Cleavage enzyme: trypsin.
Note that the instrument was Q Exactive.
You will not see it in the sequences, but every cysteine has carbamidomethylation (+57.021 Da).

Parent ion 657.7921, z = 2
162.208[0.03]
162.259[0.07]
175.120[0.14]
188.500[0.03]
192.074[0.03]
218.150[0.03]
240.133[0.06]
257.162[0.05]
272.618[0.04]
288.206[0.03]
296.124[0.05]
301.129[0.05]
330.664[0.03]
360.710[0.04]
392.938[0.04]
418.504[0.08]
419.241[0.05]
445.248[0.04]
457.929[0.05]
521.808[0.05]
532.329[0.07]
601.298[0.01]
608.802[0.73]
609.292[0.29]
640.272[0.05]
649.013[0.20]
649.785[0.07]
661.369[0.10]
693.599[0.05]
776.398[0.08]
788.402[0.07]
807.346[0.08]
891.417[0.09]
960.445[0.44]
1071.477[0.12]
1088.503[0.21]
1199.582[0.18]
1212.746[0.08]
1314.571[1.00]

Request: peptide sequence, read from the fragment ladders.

The precursor sits at m/z 657.7921 with charge 2+, so the neutral mass is 1313.570 Da.

y ladder from the C-terminus, baseline water + proton = 19.018:
y1 175.120: +156.102 = R
y2 288.206: +113.086 = L/I
y3 419.241: +131.035 = M
y4 532.329: +113.088 = L/I
y5 661.369: +129.040 = E
y6 776.398: +115.029 = D
y7 891.417: +115.019 = D
Mass difference, last y ion to MH+: 423.16 = a gap, left open

These steps get as far as <423.16>DDELMLR, leaving the gaps open. Mass does not tell L from I, so L stands for either.

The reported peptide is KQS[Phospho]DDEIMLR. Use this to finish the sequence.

Gap 423.16 -> KQS[Phospho] (423.152)
Its calculated mass is 1313.569 Da, and the precursor gives 1313.570.

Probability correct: 0.99
Fragment ions: y1 175.120; y2 288.206; y3 419.241; y4 532.329; y5 661.369; y6 776.398; y7 891.417; b2 257.162; y8-98 960.445; y9-98 1088.503; b2-17 240.133; p-98^2+ 608.802; p 1314.571